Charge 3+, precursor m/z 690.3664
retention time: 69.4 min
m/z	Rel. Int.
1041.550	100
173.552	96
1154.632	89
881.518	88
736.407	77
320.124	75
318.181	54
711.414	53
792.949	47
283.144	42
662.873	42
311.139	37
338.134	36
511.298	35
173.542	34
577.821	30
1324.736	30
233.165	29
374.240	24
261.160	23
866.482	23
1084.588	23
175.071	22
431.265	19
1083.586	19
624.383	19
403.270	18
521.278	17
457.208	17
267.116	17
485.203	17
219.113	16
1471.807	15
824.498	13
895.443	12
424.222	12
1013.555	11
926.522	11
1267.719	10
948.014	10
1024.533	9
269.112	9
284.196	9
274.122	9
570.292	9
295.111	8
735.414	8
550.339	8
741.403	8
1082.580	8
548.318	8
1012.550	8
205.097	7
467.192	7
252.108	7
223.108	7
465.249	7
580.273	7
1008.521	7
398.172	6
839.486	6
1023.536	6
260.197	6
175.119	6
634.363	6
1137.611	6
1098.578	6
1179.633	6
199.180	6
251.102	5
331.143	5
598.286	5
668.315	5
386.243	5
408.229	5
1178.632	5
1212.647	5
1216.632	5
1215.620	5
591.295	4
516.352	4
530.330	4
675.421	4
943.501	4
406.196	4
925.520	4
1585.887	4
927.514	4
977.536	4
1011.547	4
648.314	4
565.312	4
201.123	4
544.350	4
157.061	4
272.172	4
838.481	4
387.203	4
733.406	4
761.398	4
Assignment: SSYFLFGILC[Carbamidomethyl]GLSLHNLK, very strong
Chemical formula: C97H149N23O25S
Mass error: -2.0 ppm
Intensity explained: 73%
Backbone bonds with an ion: 15 of 17
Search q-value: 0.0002
Precursor neutral mass: 2068.077 Da
Residues whose order the peaks leave open: L17-K18
Fragment assignments: 157.061: b(2)-H2O; 175.071: b(2); 201.123: LS internal; 205.097: FG internal; 223.108: SY-CO internal; 233.165: FL-CO internal; 251.102: SY internal; 252.108: HN internal; 260.197: y(2); 261.160: FL internal; 274.122: LC[Carbamidomethyl] internal; 283.144: YF-CO internal; 284.196: GIL internal; 311.139: YF internal; 318.181: LFG internal; 320.124: b(3)-H2O; 331.143: LC[Carbamidomethyl]G internal; 338.134: b(3); 374.240: y(3); 387.203: ILC[Carbamidomethyl] internal; 398.172: SYF internal; 408.229: FLF internal; 424.222: YFL internal; 431.265: LFGI internal; 457.208: a(4); 465.249: FLFG internal; 467.192: b(4)-H2O; 485.203: b(4); 511.298: y(4); 521.278: y(9)(2+); 570.292: a(5); 577.821: y(10)(2+); 580.273: b(5)-H2O; 598.286: b(5); 624.383: y(5); 634.363: y(11)(2+); 662.873: y(12)(2+); 711.414: y(6); 736.407: y(13)(2+); 792.949: y(14)(2+); 824.498: y(7); 866.482: y(15)(2+); 881.518: y(8); 948.014: y(16)(2+); 1023.536: y(9)-H2O; 1041.550: y(9); 1137.611: y(10)-NH3; 1154.632: y(10); 1267.719: y(11); 1324.736: y(12); 1471.807: y(13)

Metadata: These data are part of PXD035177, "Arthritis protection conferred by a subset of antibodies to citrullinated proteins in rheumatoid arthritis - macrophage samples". The sample analysed here came from Mus musculus. Recorded for this sample: material: macrophage protein extract; treatment: LPS stimulation overnight; dose: 500 ng/ml LPS; extract: immunoprecipitation with biotinylated monoclonal antibody. Digestion was done with trypsin. For these measurements the instrument was Orbitrap Fusion Lumos and fragmentation was done by HCD.